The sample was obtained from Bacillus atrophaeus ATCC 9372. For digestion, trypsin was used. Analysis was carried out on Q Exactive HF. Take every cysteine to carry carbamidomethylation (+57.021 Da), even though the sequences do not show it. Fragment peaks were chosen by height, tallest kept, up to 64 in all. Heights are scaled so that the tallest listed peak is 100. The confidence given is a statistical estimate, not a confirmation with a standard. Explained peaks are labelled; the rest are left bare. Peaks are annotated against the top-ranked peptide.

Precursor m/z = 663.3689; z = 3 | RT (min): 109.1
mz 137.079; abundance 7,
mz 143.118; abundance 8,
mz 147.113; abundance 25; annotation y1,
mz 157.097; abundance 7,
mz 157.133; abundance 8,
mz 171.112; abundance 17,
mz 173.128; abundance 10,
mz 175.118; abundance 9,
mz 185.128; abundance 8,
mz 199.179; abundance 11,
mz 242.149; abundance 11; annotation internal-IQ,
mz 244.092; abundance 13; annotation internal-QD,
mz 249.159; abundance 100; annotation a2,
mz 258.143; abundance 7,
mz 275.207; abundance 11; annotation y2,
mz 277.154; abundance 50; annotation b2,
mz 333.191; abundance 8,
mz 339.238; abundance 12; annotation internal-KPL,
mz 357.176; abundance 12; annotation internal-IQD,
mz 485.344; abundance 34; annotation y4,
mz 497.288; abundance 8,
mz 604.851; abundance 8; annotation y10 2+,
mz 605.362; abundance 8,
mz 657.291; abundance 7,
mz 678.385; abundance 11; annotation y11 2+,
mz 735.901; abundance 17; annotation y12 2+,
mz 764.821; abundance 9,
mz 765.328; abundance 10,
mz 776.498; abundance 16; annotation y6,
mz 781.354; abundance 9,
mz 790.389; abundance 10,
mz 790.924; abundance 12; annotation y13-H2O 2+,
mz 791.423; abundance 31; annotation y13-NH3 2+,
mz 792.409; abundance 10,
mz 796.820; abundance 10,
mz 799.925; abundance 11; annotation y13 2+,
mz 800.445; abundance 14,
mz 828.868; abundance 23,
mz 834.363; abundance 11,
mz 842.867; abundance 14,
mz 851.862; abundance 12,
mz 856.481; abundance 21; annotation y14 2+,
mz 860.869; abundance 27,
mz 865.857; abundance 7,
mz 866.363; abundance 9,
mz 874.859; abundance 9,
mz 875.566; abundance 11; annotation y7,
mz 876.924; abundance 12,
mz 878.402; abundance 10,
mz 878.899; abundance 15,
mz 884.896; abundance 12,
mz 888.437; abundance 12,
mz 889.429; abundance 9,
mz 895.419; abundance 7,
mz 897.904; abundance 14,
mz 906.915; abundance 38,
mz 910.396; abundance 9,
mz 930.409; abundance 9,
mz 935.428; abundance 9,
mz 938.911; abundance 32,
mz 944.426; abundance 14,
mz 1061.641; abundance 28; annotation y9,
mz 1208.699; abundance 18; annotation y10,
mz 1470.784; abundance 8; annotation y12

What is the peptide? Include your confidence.
YLIQDFFGEVYKPLKK (99%)